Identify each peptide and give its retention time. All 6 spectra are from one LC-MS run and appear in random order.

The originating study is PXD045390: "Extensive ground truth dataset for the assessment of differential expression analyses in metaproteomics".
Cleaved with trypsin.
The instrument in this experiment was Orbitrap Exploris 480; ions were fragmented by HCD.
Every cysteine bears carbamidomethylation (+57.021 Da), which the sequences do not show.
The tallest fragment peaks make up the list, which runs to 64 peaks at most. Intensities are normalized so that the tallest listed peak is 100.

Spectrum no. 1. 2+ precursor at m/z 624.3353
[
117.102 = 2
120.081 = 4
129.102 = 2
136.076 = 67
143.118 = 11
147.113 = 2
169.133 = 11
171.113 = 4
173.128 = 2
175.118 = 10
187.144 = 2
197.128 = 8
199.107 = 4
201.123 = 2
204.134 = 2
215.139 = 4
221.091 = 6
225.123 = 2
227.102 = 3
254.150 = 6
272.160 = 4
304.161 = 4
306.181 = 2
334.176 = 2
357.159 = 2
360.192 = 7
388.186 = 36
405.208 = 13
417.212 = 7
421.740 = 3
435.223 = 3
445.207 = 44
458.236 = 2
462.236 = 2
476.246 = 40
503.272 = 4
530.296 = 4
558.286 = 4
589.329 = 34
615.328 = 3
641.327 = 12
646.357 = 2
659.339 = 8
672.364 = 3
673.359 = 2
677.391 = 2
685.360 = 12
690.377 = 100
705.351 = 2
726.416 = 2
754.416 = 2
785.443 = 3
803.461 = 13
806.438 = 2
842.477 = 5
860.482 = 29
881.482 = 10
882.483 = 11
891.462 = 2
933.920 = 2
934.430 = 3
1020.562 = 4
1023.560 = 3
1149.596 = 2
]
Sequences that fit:
1) (pyro)-QLYGLTIATER (99%)
Labelled peaks:
[
117.102 = 2 [unknown]
120.081 = 4 [unknown]
129.102 = 2 [unknown]
136.076 = 67 [immonium Y]
143.118 = 11 [internal GL-28]
147.113 = 2 [unknown]
169.133 = 11 [unknown]
171.113 = 4 [internal GL]
173.128 = 2 [unknown]
175.118 = 10 [y1]
187.144 = 2 [internal LT-28]
197.128 = 8 [a2]
199.107 = 4 [unknown]
201.123 = 2 [unknown]
204.134 = 2 [unknown]
215.139 = 4 [internal LT]
221.091 = 6 [internal YG]
225.123 = 2 [b2]
227.102 = 3 [unknown]
254.150 = 6 [internal GLT-18]
272.160 = 4 [internal GLT]
304.161 = 4 [y2]
306.181 = 2 [unknown]
334.176 = 2 [internal LYG]
357.159 = 2 [unknown]
360.192 = 7 [a3]
388.186 = 36 [b3]
405.208 = 13 [y3]
417.212 = 7 [a4]
421.740 = 3 [y8-18^2]
435.223 = 3 [internal YGLT]
445.207 = 44 [b4]
458.236 = 2 [y4-18]
462.236 = 2 [unknown]
476.246 = 40 [y4]
503.272 = 4 [y9-18^2]
530.296 = 4 [a5]
558.286 = 4 [b5]
589.329 = 34 [y5]
615.328 = 3 [parent-18^2]
641.327 = 12 [b6-18]
646.357 = 2 [unknown]
659.339 = 8 [b6]
672.364 = 3 [y6-18]
673.359 = 2 [unknown]
677.391 = 2 [unknown]
685.360 = 12 [unknown]
690.377 = 100 [y6]
705.351 = 2 [unknown]
726.416 = 2 [unknown]
754.416 = 2 [b7-18]
785.443 = 3 [y7-18]
803.461 = 13 [y7]
806.438 = 2 [unknown]
842.477 = 5 [y8-18]
860.482 = 29 [y8]
881.482 = 10 [unknown]
882.483 = 11 [unknown]
891.462 = 2 [unknown]
933.920 = 2 [unknown]
934.430 = 3 [unknown]
1020.562 = 4 [unknown]
1023.560 = 3 [unknown]
1149.596 = 2 [unknown]
]
Recorded at 119.3 min

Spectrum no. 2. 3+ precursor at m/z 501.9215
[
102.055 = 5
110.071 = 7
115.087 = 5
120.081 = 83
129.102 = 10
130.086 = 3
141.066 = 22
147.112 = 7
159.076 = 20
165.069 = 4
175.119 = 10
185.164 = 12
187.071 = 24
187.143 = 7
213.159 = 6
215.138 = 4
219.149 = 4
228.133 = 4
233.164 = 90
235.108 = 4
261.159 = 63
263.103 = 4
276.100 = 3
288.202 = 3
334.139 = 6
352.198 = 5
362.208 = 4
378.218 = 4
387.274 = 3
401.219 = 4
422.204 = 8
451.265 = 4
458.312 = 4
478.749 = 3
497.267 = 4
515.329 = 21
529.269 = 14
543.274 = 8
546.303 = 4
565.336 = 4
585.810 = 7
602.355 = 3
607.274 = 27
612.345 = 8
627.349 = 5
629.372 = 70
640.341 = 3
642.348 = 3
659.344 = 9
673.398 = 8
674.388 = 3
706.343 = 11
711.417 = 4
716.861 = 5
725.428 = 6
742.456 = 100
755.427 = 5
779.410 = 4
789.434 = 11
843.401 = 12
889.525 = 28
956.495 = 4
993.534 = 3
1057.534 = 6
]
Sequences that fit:
1) ADFITLHVPM(ox)TDK (99%)
Labelled peaks:
[
102.055 = 5 [unknown]
110.071 = 7 [immonium H]
115.087 = 5 [unknown]
120.081 = 83 [immonium F]
129.102 = 10 [y1-18]
130.086 = 3 [y1-17]
141.066 = 22 [unknown]
147.112 = 7 [y1]
159.076 = 20 [a2]
165.069 = 4 [unknown]
175.119 = 10 [unknown]
185.164 = 12 [unknown]
187.071 = 24 [b2]
187.143 = 7 [unknown]
213.159 = 6 [unknown]
215.138 = 4 [unknown]
219.149 = 4 [unknown]
228.133 = 4 [unknown]
233.164 = 90 [unknown]
235.108 = 4 [unknown]
261.159 = 63 [unknown]
263.103 = 4 [unknown]
276.100 = 3 [unknown]
288.202 = 3 [unknown]
334.139 = 6 [b3]
352.198 = 5 [internal TLH]
362.208 = 4 [internal FIT]
378.218 = 4 [unknown]
387.274 = 3 [unknown]
401.219 = 4 [unknown]
422.204 = 8 [y7^2]
451.265 = 4 [internal TLHV]
458.312 = 4 [unknown]
478.749 = 3 [y8^2]
497.267 = 4 [y9-64^2]
515.329 = 21 [unknown]
529.269 = 14 [y9^2]
543.274 = 8 [y5-64]
546.303 = 4 [unknown]
565.336 = 4 [unknown]
585.810 = 7 [y10^2]
602.355 = 3 [unknown]
607.274 = 27 [y5]
612.345 = 8 [unknown]
627.349 = 5 [y11-64^2]
629.372 = 70 [unknown]
640.341 = 3 [unknown]
642.348 = 3 [y6-64]
659.344 = 9 [y11^2]
673.398 = 8 [unknown]
674.388 = 3 [unknown]
706.343 = 11 [y6]
711.417 = 4 [unknown]
716.861 = 5 [y12^2]
725.428 = 6 [unknown]
742.456 = 100 [unknown]
755.427 = 5 [unknown]
779.410 = 4 [unknown]
789.434 = 11 [unknown]
843.401 = 12 [y7]
889.525 = 28 [unknown]
956.495 = 4 [unknown]
993.534 = 3 [y9-64]
1057.534 = 6 [y9]
]
Probably mixed in: IFINGAVLR [z=2] - y1 = 175.119, b2 = 261.159, y2 = 288.202, y3 = 387.274, y5 = 515.329, y6 = 629.372, y7 = 742.456, y8 = 889.525
Recorded at 83.3 min

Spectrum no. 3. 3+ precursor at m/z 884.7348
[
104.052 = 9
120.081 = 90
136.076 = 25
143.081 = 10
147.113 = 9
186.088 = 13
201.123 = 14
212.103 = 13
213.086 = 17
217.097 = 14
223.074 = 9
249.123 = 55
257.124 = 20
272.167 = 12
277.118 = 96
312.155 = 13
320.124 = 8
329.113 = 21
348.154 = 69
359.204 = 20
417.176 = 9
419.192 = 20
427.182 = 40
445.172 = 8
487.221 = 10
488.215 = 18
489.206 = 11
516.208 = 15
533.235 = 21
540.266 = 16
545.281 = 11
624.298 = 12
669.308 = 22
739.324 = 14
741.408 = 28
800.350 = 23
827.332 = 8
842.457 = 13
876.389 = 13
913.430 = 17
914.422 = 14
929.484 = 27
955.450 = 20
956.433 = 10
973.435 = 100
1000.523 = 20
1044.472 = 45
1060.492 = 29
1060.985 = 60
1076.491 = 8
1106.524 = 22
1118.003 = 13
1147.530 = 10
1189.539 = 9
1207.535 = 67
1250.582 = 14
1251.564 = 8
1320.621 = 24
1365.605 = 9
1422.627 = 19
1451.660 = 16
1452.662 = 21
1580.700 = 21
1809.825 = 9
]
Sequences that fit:
1) FEAANPDVDIEMIYAPHDAYNEK (99%)
Labelled peaks:
[
104.052 = 9 [immonium M]
120.081 = 90 [immonium F]
136.076 = 25 [immonium Y]
143.081 = 10 [internal AA]
147.113 = 9 [y1]
186.088 = 13 [internal AN]
201.123 = 14 [unknown]
212.103 = 13 [internal NP]
213.086 = 17 [internal PD]
217.097 = 14 [unknown]
223.074 = 9 [unknown]
249.123 = 55 [a2]
257.124 = 20 [internal AAN]
272.167 = 12 [unknown]
277.118 = 96 [b2]
312.155 = 13 [internal PDV]
320.124 = 8 [unknown]
329.113 = 21 [unknown]
348.154 = 69 [b3]
359.204 = 20 [unknown]
417.176 = 9 [unknown]
419.192 = 20 [b4]
427.182 = 40 [internal PDVD]
445.172 = 8 [unknown]
487.221 = 10 [y8^2]
488.215 = 18 [unknown]
489.206 = 11 [unknown]
516.208 = 15 [b5-17]
533.235 = 21 [b5]
540.266 = 16 [internal PDVDI]
545.281 = 11 [unknown]
624.298 = 12 [y5]
669.308 = 22 [internal PDVDIE]
739.324 = 14 [y6]
741.408 = 28 [unknown]
800.350 = 23 [unknown]
827.332 = 8 [unknown]
842.457 = 13 [unknown]
876.389 = 13 [y7]
913.430 = 17 [unknown]
914.422 = 14 [unknown]
929.484 = 27 [unknown]
955.450 = 20 [unknown]
956.433 = 10 [unknown]
973.435 = 100 [y8]
1000.523 = 20 [unknown]
1044.472 = 45 [y9]
1060.492 = 29 [y18^2]
1060.985 = 60 [y18^2 13C]
1076.491 = 8 [unknown]
1106.524 = 22 [unknown]
1118.003 = 13 [unknown]
1147.530 = 10 [unknown]
1189.539 = 9 [unknown]
1207.535 = 67 [y10]
1250.582 = 14 [unknown]
1251.564 = 8 [unknown]
1320.621 = 24 [y11]
1365.605 = 9 [unknown]
1422.627 = 19 [unknown]
1451.660 = 16 [y12]
1452.662 = 21 [y12 13C]
1580.700 = 21 [y13]
1809.825 = 9 [unknown]
]
Recorded at 103.7 min

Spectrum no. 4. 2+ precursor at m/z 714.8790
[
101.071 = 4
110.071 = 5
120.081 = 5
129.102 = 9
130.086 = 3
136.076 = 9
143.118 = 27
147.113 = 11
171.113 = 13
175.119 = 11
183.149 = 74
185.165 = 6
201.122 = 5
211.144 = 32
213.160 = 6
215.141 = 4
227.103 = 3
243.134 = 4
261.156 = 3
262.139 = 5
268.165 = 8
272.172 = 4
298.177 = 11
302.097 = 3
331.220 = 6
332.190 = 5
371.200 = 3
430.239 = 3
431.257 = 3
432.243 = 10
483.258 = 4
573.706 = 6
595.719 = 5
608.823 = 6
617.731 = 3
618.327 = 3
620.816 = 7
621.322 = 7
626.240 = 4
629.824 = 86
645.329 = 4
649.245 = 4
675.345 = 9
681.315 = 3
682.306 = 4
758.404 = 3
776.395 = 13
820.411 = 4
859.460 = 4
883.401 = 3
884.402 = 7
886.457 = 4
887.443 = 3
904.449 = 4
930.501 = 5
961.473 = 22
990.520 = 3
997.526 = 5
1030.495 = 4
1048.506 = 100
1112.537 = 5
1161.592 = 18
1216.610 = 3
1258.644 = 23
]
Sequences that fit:
1) AVPISGQTGWGLDK (99%)
Labelled peaks:
[
101.071 = 4 [immonium Q]
110.071 = 5 [unknown]
120.081 = 5 [unknown]
129.102 = 9 [y1-18]
130.086 = 3 [y1-17]
136.076 = 9 [unknown]
143.118 = 27 [a2]
147.113 = 11 [y1]
171.113 = 13 [b2]
175.119 = 11 [unknown]
183.149 = 74 [internal PI-28]
185.165 = 6 [unknown]
201.122 = 5 [internal IS]
211.144 = 32 [internal PI]
213.160 = 6 [unknown]
215.141 = 4 [unknown]
227.103 = 3 [unknown]
243.134 = 4 [unknown]
261.156 = 3 [unknown]
262.139 = 5 [y2]
268.165 = 8 [b3]
272.172 = 4 [unknown]
298.177 = 11 [internal PIS]
302.097 = 3 [unknown]
331.220 = 6 [unknown]
332.190 = 5 [unknown]
371.200 = 3 [unknown]
430.239 = 3 [unknown]
431.257 = 3 [unknown]
432.243 = 10 [y4]
483.258 = 4 [internal PISGQ]
573.706 = 6 [unknown]
595.719 = 5 [unknown]
608.823 = 6 [unknown]
617.731 = 3 [unknown]
618.327 = 3 [y5]
620.816 = 7 [y12-18^2]
621.322 = 7 [y12-18^2 13C]
626.240 = 4 [unknown]
629.824 = 86 [y12^2]
645.329 = 4 [unknown]
649.245 = 4 [unknown]
675.345 = 9 [y6]
681.315 = 3 [unknown]
682.306 = 4 [unknown]
758.404 = 3 [unknown]
776.395 = 13 [y7]
820.411 = 4 [unknown]
859.460 = 4 [unknown]
883.401 = 3 [unknown]
884.402 = 7 [unknown]
886.457 = 4 [unknown]
887.443 = 3 [unknown]
904.449 = 4 [y8]
930.501 = 5 [unknown]
961.473 = 22 [y9]
990.520 = 3 [unknown]
997.526 = 5 [unknown]
1030.495 = 4 [y10-18]
1048.506 = 100 [y10]
1112.537 = 5 [unknown]
1161.592 = 18 [y11]
1216.610 = 3 [unknown]
1258.644 = 23 [y12]
]
Recorded at 81.6 min

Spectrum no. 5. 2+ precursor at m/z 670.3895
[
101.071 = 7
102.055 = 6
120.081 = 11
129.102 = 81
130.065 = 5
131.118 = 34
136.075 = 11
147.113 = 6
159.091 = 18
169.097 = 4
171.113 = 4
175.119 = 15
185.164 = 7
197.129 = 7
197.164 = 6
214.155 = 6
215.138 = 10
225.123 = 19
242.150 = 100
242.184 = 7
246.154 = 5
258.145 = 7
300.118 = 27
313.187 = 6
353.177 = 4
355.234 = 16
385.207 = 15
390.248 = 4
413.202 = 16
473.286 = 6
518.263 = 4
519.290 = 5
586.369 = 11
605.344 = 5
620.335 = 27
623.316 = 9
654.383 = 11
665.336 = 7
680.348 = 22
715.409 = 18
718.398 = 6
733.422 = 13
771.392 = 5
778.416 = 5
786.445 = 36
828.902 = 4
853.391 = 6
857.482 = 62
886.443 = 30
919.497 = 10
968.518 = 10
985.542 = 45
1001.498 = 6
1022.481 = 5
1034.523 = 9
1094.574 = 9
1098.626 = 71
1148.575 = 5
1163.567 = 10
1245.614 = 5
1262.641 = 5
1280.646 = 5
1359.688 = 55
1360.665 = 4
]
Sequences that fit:
1) LQLQAAELNLAR (99%)
Labelled peaks:
[
101.071 = 7 [immonium Q]
102.055 = 6 [immonium E]
120.081 = 11 [unknown]
129.102 = 81 [unknown]
130.065 = 5 [unknown]
131.118 = 34 [unknown]
136.075 = 11 [unknown]
147.113 = 6 [unknown]
159.091 = 18 [unknown]
169.097 = 4 [unknown]
171.113 = 4 [unknown]
175.119 = 15 [y1]
185.164 = 7 [unknown]
197.129 = 7 [unknown]
197.164 = 6 [unknown]
214.155 = 6 [a2]
215.138 = 10 [unknown]
225.123 = 19 [b2-17]
242.150 = 100 [b2]
242.184 = 7 [unknown]
246.154 = 5 [y2]
258.145 = 7 [unknown]
300.118 = 27 [unknown]
313.187 = 6 [internal LQA]
353.177 = 4 [unknown]
355.234 = 16 [b3]
385.207 = 15 [internal AAEL]
390.248 = 4 [unknown]
413.202 = 16 [unknown]
473.286 = 6 [y4]
518.263 = 4 [unknown]
519.290 = 5 [unknown]
586.369 = 11 [y5]
605.344 = 5 [unknown]
620.335 = 27 [unknown]
623.316 = 9 [unknown]
654.383 = 11 [unknown]
665.336 = 7 [unknown]
680.348 = 22 [unknown]
715.409 = 18 [y6]
718.398 = 6 [unknown]
733.422 = 13 [unknown]
771.392 = 5 [unknown]
778.416 = 5 [unknown]
786.445 = 36 [y7]
828.902 = 4 [unknown]
853.391 = 6 [unknown]
857.482 = 62 [y8]
886.443 = 30 [unknown]
919.497 = 10 [unknown]
968.518 = 10 [y9-17]
985.542 = 45 [y9]
1001.498 = 6 [unknown]
1022.481 = 5 [unknown]
1034.523 = 9 [unknown]
1094.574 = 9 [unknown]
1098.626 = 71 [y10]
1148.575 = 5 [unknown]
1163.567 = 10 [unknown]
1245.614 = 5 [unknown]
1262.641 = 5 [unknown]
1280.646 = 5 [unknown]
1359.688 = 55 [unknown]
1360.665 = 4 [unknown]
]
Recorded at 89.1 min

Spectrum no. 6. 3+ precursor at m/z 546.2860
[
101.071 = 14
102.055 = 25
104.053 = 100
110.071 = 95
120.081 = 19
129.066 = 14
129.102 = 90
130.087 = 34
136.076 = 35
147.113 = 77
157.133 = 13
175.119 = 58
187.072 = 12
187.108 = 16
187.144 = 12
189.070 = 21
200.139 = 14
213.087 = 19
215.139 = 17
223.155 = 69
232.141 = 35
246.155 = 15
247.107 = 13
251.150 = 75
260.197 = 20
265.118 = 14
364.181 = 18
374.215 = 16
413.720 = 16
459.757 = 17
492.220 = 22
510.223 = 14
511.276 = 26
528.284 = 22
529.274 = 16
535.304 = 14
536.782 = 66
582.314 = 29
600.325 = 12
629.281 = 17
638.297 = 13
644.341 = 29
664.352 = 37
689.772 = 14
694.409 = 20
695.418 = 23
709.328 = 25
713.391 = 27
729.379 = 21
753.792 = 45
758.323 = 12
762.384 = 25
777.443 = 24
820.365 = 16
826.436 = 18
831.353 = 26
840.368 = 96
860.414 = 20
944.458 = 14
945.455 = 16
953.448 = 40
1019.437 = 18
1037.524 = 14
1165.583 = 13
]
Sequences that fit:
1) ITEKQEMLETTSVK (99%)
Labelled peaks:
[
101.071 = 14 [immonium Q]
102.055 = 25 [immonium E]
104.053 = 100 [immonium M]
110.071 = 95 [unknown]
120.081 = 19 [unknown]
129.066 = 14 [unknown]
129.102 = 90 [y1-18]
130.087 = 34 [y1-17]
136.076 = 35 [unknown]
147.113 = 77 [y1]
157.133 = 13 [unknown]
175.119 = 58 [unknown]
187.072 = 12 [unknown]
187.108 = 16 [unknown]
187.144 = 12 [a2]
189.070 = 21 [unknown]
200.139 = 14 [unknown]
213.087 = 19 [unknown]
215.139 = 17 [b2]
223.155 = 69 [unknown]
232.141 = 35 [unknown]
246.155 = 15 [unknown]
247.107 = 13 [unknown]
251.150 = 75 [unknown]
260.197 = 20 [unknown]
265.118 = 14 [unknown]
364.181 = 18 [unknown]
374.215 = 16 [unknown]
413.720 = 16 [unknown]
459.757 = 17 [unknown]
492.220 = 22 [unknown]
510.223 = 14 [unknown]
511.276 = 26 [unknown]
528.284 = 22 [unknown]
529.274 = 16 [unknown]
535.304 = 14 [y5]
536.782 = 66 [unknown]
582.314 = 29 [b5-18]
600.325 = 12 [b5]
629.281 = 17 [unknown]
638.297 = 13 [unknown]
644.341 = 29 [unknown]
664.352 = 37 [y6]
689.772 = 14 [unknown]
694.409 = 20 [unknown]
695.418 = 23 [unknown]
709.328 = 25 [unknown]
713.391 = 27 [unknown]
729.379 = 21 [b6]
753.792 = 45 [unknown]
758.323 = 12 [unknown]
762.384 = 25 [y13^2]
777.443 = 24 [y7]
820.365 = 16 [unknown]
826.436 = 18 [unknown]
831.353 = 26 [unknown]
840.368 = 96 [unknown]
860.414 = 20 [b7]
944.458 = 14 [unknown]
945.455 = 16 [unknown]
953.448 = 40 [unknown]
1019.437 = 18 [unknown]
1037.524 = 14 [y9]
1165.583 = 13 [y10]
]
Recorded at 50.9 min